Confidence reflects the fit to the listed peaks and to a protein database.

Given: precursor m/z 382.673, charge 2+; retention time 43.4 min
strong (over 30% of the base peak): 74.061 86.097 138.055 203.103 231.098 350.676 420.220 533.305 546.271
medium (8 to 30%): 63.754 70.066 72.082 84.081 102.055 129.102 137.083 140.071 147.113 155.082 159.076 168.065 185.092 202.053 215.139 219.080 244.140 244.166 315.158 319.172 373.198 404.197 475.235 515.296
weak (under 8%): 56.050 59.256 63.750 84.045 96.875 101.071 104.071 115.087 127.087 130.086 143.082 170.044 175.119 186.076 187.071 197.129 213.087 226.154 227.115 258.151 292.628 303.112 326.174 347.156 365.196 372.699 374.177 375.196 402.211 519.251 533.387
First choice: AM(ox)AAC(cam)PK
Match confidence: 90%
Formula: C30H53N9O10S2 | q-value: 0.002 | Measured neutral mass: 763.331 Da
Peak labels: 147.113 (y1), 244.166 (y2), 404.197 (y3), 475.235 (y4), 546.271 (y5), 347.156 (y6²⁺), 219.080 (b2), 129.102 (y1-H2O), 130.086 (y1-NH3), 226.154 (y2-H2O), 315.158 (y6-CH4SO²⁺), 155.082 (b2-CH4SO), 350.676 (p-CH4SO²⁺), 70.066 (imm P), 84.081 (imm K-NH3)

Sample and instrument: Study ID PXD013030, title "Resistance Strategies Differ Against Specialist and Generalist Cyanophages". The sample: organism: Synechococcus; treatment: cyanophage infection. Proteins were subjected to digestion with trypsin. The instrument in this experiment was Q Exactive; ions were fragmented by HCD.